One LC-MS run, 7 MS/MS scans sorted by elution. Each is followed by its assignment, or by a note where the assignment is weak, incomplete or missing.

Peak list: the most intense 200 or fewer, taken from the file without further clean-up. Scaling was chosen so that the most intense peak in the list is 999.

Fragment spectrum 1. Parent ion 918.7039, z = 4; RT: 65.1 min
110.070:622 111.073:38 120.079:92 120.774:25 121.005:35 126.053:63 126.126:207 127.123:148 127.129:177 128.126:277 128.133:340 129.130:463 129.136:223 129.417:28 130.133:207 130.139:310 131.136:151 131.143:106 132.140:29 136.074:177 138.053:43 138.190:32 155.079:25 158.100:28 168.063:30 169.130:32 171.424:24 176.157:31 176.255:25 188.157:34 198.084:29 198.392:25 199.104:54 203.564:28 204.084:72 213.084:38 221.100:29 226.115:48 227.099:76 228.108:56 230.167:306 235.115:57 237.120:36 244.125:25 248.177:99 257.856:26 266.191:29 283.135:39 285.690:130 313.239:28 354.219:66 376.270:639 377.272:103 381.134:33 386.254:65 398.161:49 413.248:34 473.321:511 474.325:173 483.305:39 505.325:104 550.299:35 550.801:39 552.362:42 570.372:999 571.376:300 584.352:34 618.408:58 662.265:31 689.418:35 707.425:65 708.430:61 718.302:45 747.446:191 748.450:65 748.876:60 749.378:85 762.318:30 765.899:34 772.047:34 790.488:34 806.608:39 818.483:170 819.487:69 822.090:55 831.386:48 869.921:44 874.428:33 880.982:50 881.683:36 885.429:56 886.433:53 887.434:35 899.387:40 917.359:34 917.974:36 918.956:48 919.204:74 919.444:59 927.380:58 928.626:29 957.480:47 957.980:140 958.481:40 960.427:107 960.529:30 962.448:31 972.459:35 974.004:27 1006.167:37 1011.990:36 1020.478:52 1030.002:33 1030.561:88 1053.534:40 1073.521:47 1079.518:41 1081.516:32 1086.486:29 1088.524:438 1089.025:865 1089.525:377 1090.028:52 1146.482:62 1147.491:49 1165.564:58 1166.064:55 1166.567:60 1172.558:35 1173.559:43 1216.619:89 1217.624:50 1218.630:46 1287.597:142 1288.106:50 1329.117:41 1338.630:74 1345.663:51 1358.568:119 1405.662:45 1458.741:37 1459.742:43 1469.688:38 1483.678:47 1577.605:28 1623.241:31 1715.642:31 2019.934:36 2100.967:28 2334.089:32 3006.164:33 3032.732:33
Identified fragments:
mz,ion
376.270,y(1) +K(+229.16)
473.321,y(2) +P
570.372,y(3) +P
285.690,y(3)++
707.425,y(4) +H
354.219,y(4)++
550.299,y(7)++ +TYQ
748.876,y(11)++
505.325,b(2) +FK(+229.16)
618.408,b(3) +L
747.446,b(4) +E
818.483,b(5) +A
1030.561,b(7) +PD
1216.619,b(9) +AD
1345.663,b(10) +E
1458.741,b(11) +L
957.480,b(15)++
1088.524,b(17)++ +FD
1165.564,b(19)++ +PG
552.362,y(3)-H2O
689.418,y(4)-H2O
1079.518,b(17)-H2O++
1329.117,b(22)-NH3++
790.488,a(5)
155.079,int. PG
213.084,int. PD
235.115,int. HP
283.135,int. PGQ
398.161,int. DPGQ
662.265,int. PGQDTY
718.302,int. PRSDFD
110.070,immonium H
120.079,immonium F
136.074,immonium Y
230.167,whole tag
126.126,reporter ion
127.123,reporter ion
127.129,reporter ion
128.126,reporter ion
128.133,reporter ion
129.130,reporter ion
129.136,reporter ion
130.133,reporter ion
130.139,reporter ion
131.136,reporter ion
131.143,reporter ion
111.073,immonium H iso1
132.140,reporter ion iso1
377.272,y(1) iso1
474.325,y(2) iso1
550.801,y(7)++ iso1
571.376,y(3) iso1
748.450,b(4) iso1
749.378,y(11)++ iso1
819.487,b(5) iso1
1089.025,b(17)++ iso1
1089.525,b(17)++ iso2
1090.028,b(17)++ iso3
1166.064,b(19)++ iso1
1166.567,b(19)++ iso2
1217.624,b(9) iso1
1218.630,b(9) iso2
1459.742,b(11) iso1
Leading candidate: FK(+229.16)LEAPDADELPRSDFDPGQDTYQHPPK(+229.16)
Assignment confidence: 0.99
Close rivals: none close
Mods: a TMT 6/10/11-plex tag on K2 and a TMT 6/10/11-plex tag on K28
Monoisotopic mass: 3670.8309 Da
Precursor neutral mass: 3670.786 Da

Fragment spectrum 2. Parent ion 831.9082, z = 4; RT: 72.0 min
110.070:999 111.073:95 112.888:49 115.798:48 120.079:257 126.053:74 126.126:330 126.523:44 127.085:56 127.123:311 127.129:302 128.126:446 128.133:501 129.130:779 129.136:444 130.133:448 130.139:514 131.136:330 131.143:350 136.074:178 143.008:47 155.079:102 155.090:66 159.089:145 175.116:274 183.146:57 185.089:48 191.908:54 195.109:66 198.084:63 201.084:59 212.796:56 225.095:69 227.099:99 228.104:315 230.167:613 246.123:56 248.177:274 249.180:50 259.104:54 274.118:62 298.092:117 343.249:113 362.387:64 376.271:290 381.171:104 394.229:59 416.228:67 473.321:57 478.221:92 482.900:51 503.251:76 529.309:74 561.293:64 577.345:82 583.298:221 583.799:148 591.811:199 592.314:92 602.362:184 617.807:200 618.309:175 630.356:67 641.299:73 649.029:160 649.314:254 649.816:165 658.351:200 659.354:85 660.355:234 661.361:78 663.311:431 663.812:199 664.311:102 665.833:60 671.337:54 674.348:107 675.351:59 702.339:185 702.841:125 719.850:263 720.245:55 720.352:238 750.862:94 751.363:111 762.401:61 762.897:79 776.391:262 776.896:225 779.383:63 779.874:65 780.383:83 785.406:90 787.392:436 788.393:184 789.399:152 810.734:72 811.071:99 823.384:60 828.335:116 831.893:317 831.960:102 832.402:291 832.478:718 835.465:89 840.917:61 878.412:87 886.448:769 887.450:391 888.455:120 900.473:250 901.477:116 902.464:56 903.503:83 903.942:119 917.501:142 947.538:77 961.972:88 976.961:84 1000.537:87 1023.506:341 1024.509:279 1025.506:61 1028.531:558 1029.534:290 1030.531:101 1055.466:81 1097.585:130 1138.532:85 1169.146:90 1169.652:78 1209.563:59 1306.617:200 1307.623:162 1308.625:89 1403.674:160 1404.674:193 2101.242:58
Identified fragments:
mz,ion
175.116,y(1) +R
660.355,y(6)
886.448,y(8) +PE
1023.506,y(9) +H
1138.532,y(10) +D
1209.563,y(11) +A
1306.617,y(12) +P
1403.674,y(13) +P
702.339,y(13)++
750.862,y(14)++ +P
416.228,b(2) +(+229.16)-GE
529.309,b(3) +I
658.351,b(4) +E
787.392,b(5) +E
900.473,b(6) +L
1028.531,b(7) +Q
583.298,b(8)++ +H
663.311,b(9)++ +C(+57.02)
719.850,b(10)++ +L
776.391,b(11)++ +L
503.251,y(9)-H2O++
878.412,y(17)-NH3++
903.942,b(14)-NH3++
630.356,a(4)
1000.537,a(7)
127.085,int. GP-CO
155.079,int. GP
195.109,int. PP
201.084,int. EA
227.099,int. PE
246.123,int. C(+57.02)L-CO
274.118,int. C(+57.02)L
298.092,int. HC(+57.02)
381.171,int. PPAD
478.221,int. PPPAD
110.070,immonium H
230.167,whole tag
126.126,reporter ion
127.123,reporter ion
127.129,reporter ion
128.126,reporter ion
128.133,reporter ion
129.130,reporter ion
129.136,reporter ion
130.133,reporter ion
130.139,reporter ion
131.136,reporter ion
131.143,reporter ion
111.073,immonium H iso1
583.799,b(8)++ iso1
659.354,b(4) iso1
661.361,y(6) iso1
663.812,b(9)++ iso1
664.311,b(9)++ iso2
702.841,y(13)++ iso1
720.352,b(10)++ iso1
751.363,y(14)++ iso1
776.896,b(11)++ iso1
788.393,b(5) iso1
789.399,b(5) iso2
887.450,y(8) iso1
888.455,y(8) iso2
901.477,b(6) iso1
1024.509,y(9) iso1
1025.506,y(9) iso2
1029.534,b(7) iso1
1030.531,b(7) iso2
1307.623,y(12) iso1
1308.625,y(12) iso2
1404.674,y(13) iso1
Leading candidate: (+229.16)-GEIEELQHC(+57.02)LLQSGPPPADHPEAAETLR at M+1
Assignment confidence: 0.95
Close rivals: none close
Mods: a TMT 6/10/11-plex tag on the N-terminus and carbamidomethylation on C9
Monoisotopic mass: 3322.6455 Da
Precursor neutral mass: 3323.604 Da (M+1 peak)

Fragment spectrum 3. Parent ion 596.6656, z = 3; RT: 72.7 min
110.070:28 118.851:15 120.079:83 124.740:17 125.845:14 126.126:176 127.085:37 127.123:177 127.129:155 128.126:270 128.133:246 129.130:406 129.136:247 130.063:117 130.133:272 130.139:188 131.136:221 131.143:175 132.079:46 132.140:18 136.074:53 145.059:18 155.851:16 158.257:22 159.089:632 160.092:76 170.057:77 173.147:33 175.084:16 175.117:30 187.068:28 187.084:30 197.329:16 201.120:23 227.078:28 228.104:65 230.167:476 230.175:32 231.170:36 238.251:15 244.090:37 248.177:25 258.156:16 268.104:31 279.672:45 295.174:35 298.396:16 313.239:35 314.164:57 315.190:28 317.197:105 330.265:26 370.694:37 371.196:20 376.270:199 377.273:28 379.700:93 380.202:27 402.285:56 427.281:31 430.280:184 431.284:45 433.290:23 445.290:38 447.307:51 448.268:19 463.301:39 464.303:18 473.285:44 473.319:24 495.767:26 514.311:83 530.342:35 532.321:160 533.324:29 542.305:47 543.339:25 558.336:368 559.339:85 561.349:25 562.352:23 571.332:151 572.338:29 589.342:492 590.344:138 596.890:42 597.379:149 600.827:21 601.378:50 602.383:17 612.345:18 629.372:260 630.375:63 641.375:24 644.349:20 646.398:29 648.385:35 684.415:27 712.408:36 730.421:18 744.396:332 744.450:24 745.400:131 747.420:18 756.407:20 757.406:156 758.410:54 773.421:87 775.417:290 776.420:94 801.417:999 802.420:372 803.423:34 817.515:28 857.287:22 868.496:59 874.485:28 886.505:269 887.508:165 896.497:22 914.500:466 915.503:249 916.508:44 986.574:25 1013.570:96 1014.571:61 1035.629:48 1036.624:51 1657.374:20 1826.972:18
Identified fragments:
mz,ion
376.270,y(1) +K(+229.16)
463.301,y(2) +S
532.321,y(3) +S(-18.01)
589.342,y(4) +G
295.174,y(4)++
775.417,y(5) +W
874.485,y(6) +V
317.197,b(1) +(+229.16)-S
430.280,b(2) +I
558.336,b(3) +Q
629.372,b(4) +A
744.396,b(5) +D
801.417,b(6) +G
914.500,b(7) +L
1013.570,b(8) +V
445.290,y(2)-H2O
514.311,y(3)-H2O
571.332,y(4)-H2O
757.406,y(5)-H2O
379.700,y(5)-NH3++
612.345,b(4)-NH3
896.497,b(7)-H2O
402.285,a(2)
530.342,a(3)
601.378,a(4)
773.421,a(6)
886.505,a(7)
187.068,int. AD
244.090,int. ADG
159.089,immonium W
230.167,whole tag
126.126,reporter ion
127.123,reporter ion
127.129,reporter ion
128.126,reporter ion
128.133,reporter ion
129.130,reporter ion
129.136,reporter ion
130.133,reporter ion
130.139,reporter ion
131.136,reporter ion
131.143,reporter ion
132.140,reporter ion iso1
160.092,immonium W iso1
231.170,whole tag iso1
377.273,y(1) iso1
380.202,y(5)-NH3++ iso1
431.284,b(2) iso1
464.303,y(2) iso1
533.324,y(3) iso1
559.339,b(3) iso1
572.338,y(4)-H2O iso1
590.344,y(4) iso1
602.383,a(4) iso1
630.375,b(4) iso1
745.400,b(5) iso1
758.410,y(5)-H2O iso1
776.420,y(5) iso1
802.420,b(6) iso1
803.423,b(6) iso2
887.508,a(7) iso1
915.503,b(7) iso1
916.508,b(7) iso2
1014.571,b(8) iso1
Leading candidate: (+229.16)-SIQADGLVWGS(-18.01)SK(+229.16)
Assignment confidence: 0.45
Close rivals: (+229.16)-SIQADGLVWGSS(-18.01)K(+229.16) (0.45)
Precursor neutral mass: 1786.975 Da

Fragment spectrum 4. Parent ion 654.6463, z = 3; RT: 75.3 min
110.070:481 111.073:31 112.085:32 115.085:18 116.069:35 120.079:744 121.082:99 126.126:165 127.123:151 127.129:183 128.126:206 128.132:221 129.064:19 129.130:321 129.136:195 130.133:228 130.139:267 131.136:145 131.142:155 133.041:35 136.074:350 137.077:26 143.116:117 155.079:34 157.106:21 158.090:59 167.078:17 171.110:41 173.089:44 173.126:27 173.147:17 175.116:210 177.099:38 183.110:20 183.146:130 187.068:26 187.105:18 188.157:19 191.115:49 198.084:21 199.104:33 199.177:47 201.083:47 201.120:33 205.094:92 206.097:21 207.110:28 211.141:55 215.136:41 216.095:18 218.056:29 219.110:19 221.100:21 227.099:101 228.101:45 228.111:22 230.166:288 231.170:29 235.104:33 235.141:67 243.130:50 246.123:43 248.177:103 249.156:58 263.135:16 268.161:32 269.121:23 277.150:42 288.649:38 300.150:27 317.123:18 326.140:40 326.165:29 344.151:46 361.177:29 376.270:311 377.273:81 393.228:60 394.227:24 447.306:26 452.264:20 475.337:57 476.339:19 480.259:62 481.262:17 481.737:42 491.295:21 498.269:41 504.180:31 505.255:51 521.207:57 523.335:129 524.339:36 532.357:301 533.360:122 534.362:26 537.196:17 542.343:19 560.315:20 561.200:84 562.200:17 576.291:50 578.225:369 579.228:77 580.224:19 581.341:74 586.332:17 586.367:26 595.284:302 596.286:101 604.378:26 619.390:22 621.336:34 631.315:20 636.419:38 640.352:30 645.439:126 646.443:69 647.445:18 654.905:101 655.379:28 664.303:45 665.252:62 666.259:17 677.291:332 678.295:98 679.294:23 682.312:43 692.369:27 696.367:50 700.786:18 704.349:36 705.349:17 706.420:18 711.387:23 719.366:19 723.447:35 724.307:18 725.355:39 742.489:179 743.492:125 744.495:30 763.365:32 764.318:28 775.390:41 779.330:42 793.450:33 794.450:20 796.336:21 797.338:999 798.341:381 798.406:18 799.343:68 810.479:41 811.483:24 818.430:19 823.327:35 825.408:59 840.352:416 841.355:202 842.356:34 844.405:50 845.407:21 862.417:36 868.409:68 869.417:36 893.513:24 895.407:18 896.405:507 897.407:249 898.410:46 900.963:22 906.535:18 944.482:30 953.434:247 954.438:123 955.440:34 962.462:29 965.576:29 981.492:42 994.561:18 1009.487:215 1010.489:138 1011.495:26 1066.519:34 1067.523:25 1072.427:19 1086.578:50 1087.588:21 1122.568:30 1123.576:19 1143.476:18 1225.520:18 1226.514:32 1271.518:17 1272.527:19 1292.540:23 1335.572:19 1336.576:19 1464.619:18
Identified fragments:
mz,ion
175.116,y(1) +R
361.177,y(3) +GE
521.207,y(4) +C(+57.02)
578.225,y(5) +G
677.291,y(6) +V
840.352,y(7) +Y
953.434,y(8) +I
1066.519,y(9) +I
393.228,b(1) +(+229.16)-Y
480.259,b(2) +S
595.284,b(3) +N(+0.98)
682.312,b(4) +S
797.338,b(5) +D
896.405,b(6) +V
1009.487,b(7) +I
1122.568,b(8) +I
157.106,y(1)-H2O
158.090,y(1)-NH3
344.151,y(3)-NH3
504.180,y(4)-NH3
561.200,y(5)-NH3
823.327,y(7)-NH3
664.303,b(4)-H2O
779.330,b(5)-H2O
452.264,a(2)
868.409,a(6)
981.492,a(7)
187.068,int. GE
218.056,int. GC(+57.02)
235.141,int. YV-CO
249.156,int. IY-CO
263.135,int. YV
277.150,int. IY
317.123,int. VGC(+57.02)
112.085,immonium R-NH3
133.041,immonium C(cam)
136.074,immonium Y
230.166,whole tag
126.126,reporter ion
127.123,reporter ion
127.129,reporter ion
128.126,reporter ion
128.132,reporter ion
129.130,reporter ion
129.136,reporter ion
130.133,reporter ion
130.139,reporter ion
131.136,reporter ion
131.142,reporter ion
137.077,immonium Y iso1
231.170,whole tag iso1
394.227,b(1) iso1
481.262,b(2) iso1
562.200,y(5)-NH3 iso1
579.228,y(5) iso1
596.286,b(3) iso1
678.295,y(6) iso1
679.294,y(6) iso2
798.341,b(5) iso1
799.343,b(5) iso2
841.355,y(7) iso1
842.356,y(7) iso2
869.417,a(6) iso1
897.407,b(6) iso1
898.410,b(6) iso2
954.438,y(8) iso1
955.440,y(8) iso2
1010.489,b(7) iso1
1011.495,b(7) iso2
1067.523,y(9) iso1
1123.576,b(8) iso1
Leading candidate: (+229.16)-YSN(+0.98)SDVIIYVGC(+57.02)GER
Assignment confidence: 0.99
Close rivals: none close
Mods: a TMT 6/10/11-plex tag on the N-terminus, deamidation on N3 and carbamidomethylation on C12
Monoisotopic mass: 1960.9403 Da
Precursor neutral mass: 1960.917 Da

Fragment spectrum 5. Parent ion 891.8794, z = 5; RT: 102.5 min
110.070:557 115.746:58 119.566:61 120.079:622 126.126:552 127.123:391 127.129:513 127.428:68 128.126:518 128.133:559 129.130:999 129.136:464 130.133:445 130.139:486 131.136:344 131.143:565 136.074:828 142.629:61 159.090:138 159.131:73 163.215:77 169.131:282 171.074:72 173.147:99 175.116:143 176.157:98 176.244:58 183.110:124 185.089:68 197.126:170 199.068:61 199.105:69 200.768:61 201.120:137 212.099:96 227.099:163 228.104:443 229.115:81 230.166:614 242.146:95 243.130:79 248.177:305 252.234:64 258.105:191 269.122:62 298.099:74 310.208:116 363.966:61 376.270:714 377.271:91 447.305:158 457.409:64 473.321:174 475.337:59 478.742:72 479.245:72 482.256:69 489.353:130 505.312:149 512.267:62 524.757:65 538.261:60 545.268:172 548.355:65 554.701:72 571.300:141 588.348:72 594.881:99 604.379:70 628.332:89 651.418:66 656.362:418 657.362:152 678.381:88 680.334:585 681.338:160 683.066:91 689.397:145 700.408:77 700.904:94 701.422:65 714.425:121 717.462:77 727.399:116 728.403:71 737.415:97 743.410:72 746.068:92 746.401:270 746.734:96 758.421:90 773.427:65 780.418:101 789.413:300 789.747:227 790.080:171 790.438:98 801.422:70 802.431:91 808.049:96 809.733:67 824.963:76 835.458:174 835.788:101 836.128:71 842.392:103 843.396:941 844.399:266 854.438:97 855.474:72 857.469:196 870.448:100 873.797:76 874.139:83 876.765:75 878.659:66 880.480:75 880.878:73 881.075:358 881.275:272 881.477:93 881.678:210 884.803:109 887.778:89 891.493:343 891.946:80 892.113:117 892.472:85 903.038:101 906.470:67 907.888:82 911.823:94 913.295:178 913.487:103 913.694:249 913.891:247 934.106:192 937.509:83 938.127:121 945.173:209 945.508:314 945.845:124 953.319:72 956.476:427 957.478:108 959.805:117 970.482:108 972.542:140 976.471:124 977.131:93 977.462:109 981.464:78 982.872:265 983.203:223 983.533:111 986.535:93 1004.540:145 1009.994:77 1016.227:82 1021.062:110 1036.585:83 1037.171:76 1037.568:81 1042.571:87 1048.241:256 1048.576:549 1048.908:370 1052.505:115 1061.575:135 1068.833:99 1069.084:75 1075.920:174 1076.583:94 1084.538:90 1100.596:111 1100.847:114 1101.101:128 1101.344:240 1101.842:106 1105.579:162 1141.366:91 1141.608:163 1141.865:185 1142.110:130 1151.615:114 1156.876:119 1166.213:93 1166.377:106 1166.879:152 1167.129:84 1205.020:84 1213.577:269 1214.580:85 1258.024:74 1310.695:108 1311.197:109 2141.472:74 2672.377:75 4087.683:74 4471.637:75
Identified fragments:
mz,ion
376.270,y(1) +K(+229.16)
505.312,y(2) +E
604.379,y(3) +V
717.462,y(4) +L
714.425,y(8)++
683.066,y(11)+++ +FK(+229.16)D
802.431,y(14)+++ +NED
835.458,y(15)+++ +V
873.797,y(16)+++ +D
945.173,y(18)+++ +TL
982.872,y(19)+++ +L
1048.241,y(21)+++ +PV
680.334,b(4)
843.396,b(5) +Y
956.476,b(6) +L
1084.538,b(7) +Q
1213.577,b(8) +E
310.208,int. PVL
110.070,immonium H
120.079,immonium F
136.074,immonium Y
230.166,whole tag
126.126,reporter ion
127.123,reporter ion
127.129,reporter ion
128.126,reporter ion
128.133,reporter ion
129.130,reporter ion
129.136,reporter ion
130.133,reporter ion
130.139,reporter ion
131.136,reporter ion
131.143,reporter ion
377.271,y(1) iso1
681.338,b(4) iso1
835.788,y(15)+++ iso1
836.128,y(15)+++ iso2
844.399,b(5) iso1
874.139,y(16)+++ iso1
945.508,y(18)+++ iso1
945.845,y(18)+++ iso2
957.478,b(6) iso1
983.203,y(19)+++ iso1
983.533,y(19)+++ iso2
1048.576,y(21)+++ iso1
1048.908,y(21)+++ iso2
1214.580,b(8) iso1
Leading candidate: (+229.16)-TSFDYLQEVPVLTLDVNEDFK(+229.16)DK(+229.16)HESLVEK(+229.16) at M+1
Assignment confidence: 0.80
Close rivals: (+229.16)-TSFDYLQEVPVLTLDVN(+0.98)EDFK(+229.16)DK(+229.16)HESLVEK(+229.16) (0.10)
Precursor neutral mass: 4454.361 Da (M+1 peak)

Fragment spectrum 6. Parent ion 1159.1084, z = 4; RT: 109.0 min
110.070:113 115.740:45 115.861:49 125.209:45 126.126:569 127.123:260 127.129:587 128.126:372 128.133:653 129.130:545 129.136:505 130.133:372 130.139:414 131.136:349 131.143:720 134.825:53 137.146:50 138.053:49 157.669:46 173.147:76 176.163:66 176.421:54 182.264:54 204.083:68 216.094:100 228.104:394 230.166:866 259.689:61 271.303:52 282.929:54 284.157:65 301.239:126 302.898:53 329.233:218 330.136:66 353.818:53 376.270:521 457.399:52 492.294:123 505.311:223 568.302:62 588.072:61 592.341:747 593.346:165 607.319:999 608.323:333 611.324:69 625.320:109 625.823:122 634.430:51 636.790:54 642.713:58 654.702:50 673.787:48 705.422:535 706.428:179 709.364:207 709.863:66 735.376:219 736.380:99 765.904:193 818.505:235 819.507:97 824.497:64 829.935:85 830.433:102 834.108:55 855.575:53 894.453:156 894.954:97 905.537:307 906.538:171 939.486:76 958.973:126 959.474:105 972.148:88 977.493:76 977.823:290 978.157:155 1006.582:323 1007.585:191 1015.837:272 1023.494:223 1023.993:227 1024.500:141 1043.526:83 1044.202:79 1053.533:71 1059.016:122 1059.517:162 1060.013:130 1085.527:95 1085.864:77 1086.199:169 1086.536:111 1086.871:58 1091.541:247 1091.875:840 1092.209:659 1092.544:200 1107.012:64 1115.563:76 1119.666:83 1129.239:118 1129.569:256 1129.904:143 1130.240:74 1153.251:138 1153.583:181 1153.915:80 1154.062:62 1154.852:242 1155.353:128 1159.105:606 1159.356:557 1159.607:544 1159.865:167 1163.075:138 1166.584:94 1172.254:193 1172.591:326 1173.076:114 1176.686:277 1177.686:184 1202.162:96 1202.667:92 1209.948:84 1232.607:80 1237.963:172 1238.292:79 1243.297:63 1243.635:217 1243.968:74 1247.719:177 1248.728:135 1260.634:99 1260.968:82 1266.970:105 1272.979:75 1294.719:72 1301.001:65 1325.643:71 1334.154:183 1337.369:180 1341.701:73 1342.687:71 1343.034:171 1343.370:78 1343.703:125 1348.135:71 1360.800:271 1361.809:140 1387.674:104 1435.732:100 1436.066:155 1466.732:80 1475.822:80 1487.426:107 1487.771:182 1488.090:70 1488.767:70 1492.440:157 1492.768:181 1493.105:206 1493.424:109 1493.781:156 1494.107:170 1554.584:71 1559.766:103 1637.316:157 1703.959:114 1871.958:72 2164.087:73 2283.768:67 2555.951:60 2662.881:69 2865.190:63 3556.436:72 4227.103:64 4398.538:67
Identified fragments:
mz,ion
376.270,y(1) +K(+229.16)
505.311,y(2) +E
592.341,y(3) +S
705.422,y(4) +L
818.505,y(5) +L
905.537,y(6) +S
1006.582,y(7) +T
1119.666,y(8) +L
1176.686,y(9) +G
1247.719,y(10) +A
1360.800,y(11) +L
1475.822,y(12) +D
1294.719,y(20)++
1435.732,y(34)+++
329.233,b(1) +(+229.16)-V
492.294,b(2) +Y
607.319,b(3) +D
735.376,b(4) +Q
568.302,b(7)++ +PFR
625.320,b(8)++ +N
709.364,b(10)++ +PA
765.904,b(11)++ +L
829.935,b(12)++ +Q
894.453,b(13)++ +E
958.973,b(14)++ +E
1023.494,b(15)++ +E
1059.016,b(16)++ +A
1115.563,b(17)++ +L
1173.076,b(18)++ +N(+0.98)
939.486,b(20)+++ +NK(+229.16)
977.823,b(21)+++ +D
1015.837,b(22)+++ +N
1053.533,b(23)+++ +L
1637.316,b(24)++ +D
1091.875,b(24)+++
1153.251,b(26)+++ +LA
1172.254,b(27)+++ +G
1209.948,b(28)+++ +L
1243.635,b(29)+++ +T
1232.607,b(8)-NH3
301.239,a(1)
1154.852,p-NH3++++
1159.105,p++++
230.166,whole tag
126.126,reporter ion
127.123,reporter ion
127.129,reporter ion
128.126,reporter ion
128.133,reporter ion
129.130,reporter ion
129.136,reporter ion
130.133,reporter ion
130.139,reporter ion
131.136,reporter ion
131.143,reporter ion
593.346,y(3) iso1
608.323,b(3) iso1
625.823,b(8)++ iso1
706.428,y(4) iso1
709.863,b(10)++ iso1
736.380,b(4) iso1
819.507,y(5) iso1
830.433,b(12)++ iso1
894.954,b(13)++ iso1
906.538,y(6) iso1
959.474,b(14)++ iso1
978.157,b(21)+++ iso1
1007.585,y(7) iso1
1023.993,b(15)++ iso1
1024.500,b(15)++ iso2
1059.517,b(16)++ iso1
1060.013,b(16)++ iso2
1092.209,b(24)+++ iso1
1092.544,b(24)+++ iso2
1153.583,b(26)+++ iso1
1153.915,b(26)+++ iso2
1159.356,p++++ iso1
1159.607,p++++ iso2
1159.865,p++++ iso3
1172.591,b(27)+++ iso1
1177.686,y(9) iso1
1243.968,b(29)+++ iso1
1248.728,y(10) iso1
1361.809,y(11) iso1
1436.066,y(34)+++ iso1
Leading candidate: (+229.16)-VYDQPFRNPALQEEEALN(+0.98)NK(+229.16)DNLDLAGLTSLLSEK(+229.16)
Assignment confidence: 0.50
Close rivals: (+229.16)-VYDQPFRNPALQEEEALNNK(+229.16)DN(+0.98)LDLAGLTSLLSEK(+229.16) (0.15); (+229.16)-VYDQPFRNPALQEEEALNNK(+229.16)DNLDLAGLTSLLSEK(+229.16) at M+1 (0.15); (+229.16)-VYDQPFRNPALQEEEALNN(+0.98)K(+229.16)DNLDLAGLTSLLSEK(+229.16) (0.10)
Precursor neutral mass: 4632.404 Da

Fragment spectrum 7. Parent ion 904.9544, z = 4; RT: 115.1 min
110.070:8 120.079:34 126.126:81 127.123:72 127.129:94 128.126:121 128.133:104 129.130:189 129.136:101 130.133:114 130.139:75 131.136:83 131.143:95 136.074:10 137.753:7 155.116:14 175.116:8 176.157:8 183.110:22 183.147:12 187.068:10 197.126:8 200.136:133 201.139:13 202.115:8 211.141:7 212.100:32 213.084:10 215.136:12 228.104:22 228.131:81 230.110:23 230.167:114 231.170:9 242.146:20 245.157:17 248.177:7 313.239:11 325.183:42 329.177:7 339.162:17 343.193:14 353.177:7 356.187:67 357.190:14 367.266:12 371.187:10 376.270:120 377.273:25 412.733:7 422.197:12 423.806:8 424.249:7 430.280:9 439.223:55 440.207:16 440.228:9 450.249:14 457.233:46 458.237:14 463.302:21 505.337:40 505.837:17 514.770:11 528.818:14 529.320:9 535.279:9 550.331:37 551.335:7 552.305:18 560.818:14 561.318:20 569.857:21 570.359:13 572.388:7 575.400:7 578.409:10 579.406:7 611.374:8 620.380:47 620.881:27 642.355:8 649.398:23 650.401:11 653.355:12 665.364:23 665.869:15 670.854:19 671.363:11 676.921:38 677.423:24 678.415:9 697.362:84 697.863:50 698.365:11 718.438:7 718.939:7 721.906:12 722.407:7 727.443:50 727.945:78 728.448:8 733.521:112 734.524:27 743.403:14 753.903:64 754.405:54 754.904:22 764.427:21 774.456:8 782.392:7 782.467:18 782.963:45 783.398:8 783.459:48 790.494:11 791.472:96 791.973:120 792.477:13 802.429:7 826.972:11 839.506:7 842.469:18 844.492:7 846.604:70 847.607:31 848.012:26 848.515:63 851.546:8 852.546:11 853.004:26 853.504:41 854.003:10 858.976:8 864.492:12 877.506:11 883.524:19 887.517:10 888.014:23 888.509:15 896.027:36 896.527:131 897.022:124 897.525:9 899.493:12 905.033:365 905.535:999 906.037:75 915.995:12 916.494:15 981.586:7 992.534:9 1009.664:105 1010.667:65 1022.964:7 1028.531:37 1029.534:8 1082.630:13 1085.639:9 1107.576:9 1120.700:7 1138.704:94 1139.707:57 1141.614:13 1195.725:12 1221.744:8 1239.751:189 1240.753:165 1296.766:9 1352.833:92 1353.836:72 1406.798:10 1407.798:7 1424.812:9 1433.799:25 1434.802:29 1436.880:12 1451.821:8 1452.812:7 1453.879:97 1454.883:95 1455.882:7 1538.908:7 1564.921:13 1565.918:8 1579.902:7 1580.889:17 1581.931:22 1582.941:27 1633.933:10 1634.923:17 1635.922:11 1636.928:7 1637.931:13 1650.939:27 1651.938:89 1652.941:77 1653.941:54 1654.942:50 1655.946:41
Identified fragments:
mz,ion
376.270,y(1) +K(+229.16)
463.302,y(2) +S
550.331,y(3) +S
649.398,y(4) +V
764.427,y(5) +D
877.506,y(6) +L
992.534,y(7) +D
560.818,b(6)++
697.362,b(9)++ +ASD
753.903,b(10)++ +L
802.429,b(11)++ +P
858.976,b(12)++ +L
915.995,b(13)++ +N
552.305,b(6)-NH3++
1652.941,b(12)-CH4SO
1028.531,b(15)-NH3++
120.079,immonium F
230.167,whole tag
126.126,reporter ion
127.123,reporter ion
127.129,reporter ion
128.126,reporter ion
128.133,reporter ion
129.130,reporter ion
129.136,reporter ion
130.133,reporter ion
130.139,reporter ion
131.136,reporter ion
131.143,reporter ion
231.170,whole tag iso1
377.273,y(1) iso1
551.335,y(3) iso1
561.318,b(6)++ iso1
650.401,y(4) iso1
697.863,b(9)++ iso1
698.365,b(9)++ iso2
754.405,b(10)++ iso1
754.904,b(10)++ iso2
916.494,b(13)++ iso1
1653.941,b(12)-CH4SO iso1
1654.942,b(12)-CH4SO iso2
1655.946,b(12)-CH4SO iso3
Leading candidate: (+229.16)-K(+229.16)LM(+15.99)SAN(+0.98)ASDLPLNIEC(+57.02)FMNDLDVSSK(+229.16)
Assignment confidence: 0.80
Close rivals: other (0.20)
Precursor neutral mass: 3615.788 Da

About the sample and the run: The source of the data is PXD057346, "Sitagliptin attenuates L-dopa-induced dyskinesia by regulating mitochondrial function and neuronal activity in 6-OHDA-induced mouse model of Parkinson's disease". Organism of origin: Mus musculus. Experimental condition: run type: fraction series; material: striatum; mixed conditions: vehicle + L-dopa and sitagliptin + L-dopa; fraction: fraction 09. The protease here was trypsin. Acquisition: HCD on Orbitrap Exploris 240.